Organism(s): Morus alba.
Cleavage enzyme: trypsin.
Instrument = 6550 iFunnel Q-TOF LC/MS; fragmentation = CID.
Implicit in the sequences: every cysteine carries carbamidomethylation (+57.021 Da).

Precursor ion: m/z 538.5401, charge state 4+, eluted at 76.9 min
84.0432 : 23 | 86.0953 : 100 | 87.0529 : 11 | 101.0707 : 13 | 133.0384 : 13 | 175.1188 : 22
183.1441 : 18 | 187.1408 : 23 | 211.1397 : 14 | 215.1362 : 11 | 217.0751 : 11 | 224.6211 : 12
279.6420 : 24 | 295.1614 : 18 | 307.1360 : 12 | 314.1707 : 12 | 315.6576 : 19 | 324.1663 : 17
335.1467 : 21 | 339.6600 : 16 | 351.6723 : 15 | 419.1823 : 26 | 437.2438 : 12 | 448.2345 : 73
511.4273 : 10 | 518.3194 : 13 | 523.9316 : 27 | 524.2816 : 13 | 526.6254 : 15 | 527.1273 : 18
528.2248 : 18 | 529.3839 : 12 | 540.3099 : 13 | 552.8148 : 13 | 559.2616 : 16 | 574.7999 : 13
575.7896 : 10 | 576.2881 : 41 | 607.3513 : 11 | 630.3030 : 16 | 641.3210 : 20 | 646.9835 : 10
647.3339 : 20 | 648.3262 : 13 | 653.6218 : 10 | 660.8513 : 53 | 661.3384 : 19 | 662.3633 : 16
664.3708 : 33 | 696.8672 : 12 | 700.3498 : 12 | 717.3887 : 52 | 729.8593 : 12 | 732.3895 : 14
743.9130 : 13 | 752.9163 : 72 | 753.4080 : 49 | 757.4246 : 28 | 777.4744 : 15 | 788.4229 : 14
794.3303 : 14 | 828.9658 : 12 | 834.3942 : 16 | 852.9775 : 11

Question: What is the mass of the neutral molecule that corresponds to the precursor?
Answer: By the relation M = (m/z − 1.00728) × 4, M is 2150.131 Da.

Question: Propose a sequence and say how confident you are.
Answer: IPLFSAAGLPHSEIAAQICR
Estimated confidence: 99%

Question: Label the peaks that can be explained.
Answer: [(84.0432, "imm. E-H2O"), (86.0953, "imm. L/I"), (101.0707, "imm. Q"), (175.1188, "y1"), (224.6211, "y3²⁺"), (314.1707, "int EIA"), (315.6576, "y5-NH3²⁺"), (324.1663, "y5²⁺"), (335.1467, "y2"), (448.2345, "y3"), (540.3099, "b5-H2O"), (552.8148, "b11²⁺"), (559.2616, "y4-NH3"), (576.2881, "y4"), (630.3030, "y5-NH3"), (641.3210, "y11²⁺"), (647.3339, "y5"), (660.8513, "b13²⁺"), (717.3887, "b14²⁺"), (743.9130, "b15-H2O²⁺"), (752.9163, "b15²⁺"), (757.4246, "b8"), (788.4229, "b16²⁺")]

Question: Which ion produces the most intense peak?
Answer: Peak at m/z 86.0953, assigned imm. L/I: the immonium ion of leucine or isoleucine.

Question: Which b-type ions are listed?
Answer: b8, b11, b13, b14, b15 and b16.

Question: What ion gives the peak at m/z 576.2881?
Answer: m/z 576.2881 is assigned as y4, that is, the last 4 residues (QICR), charge 1+.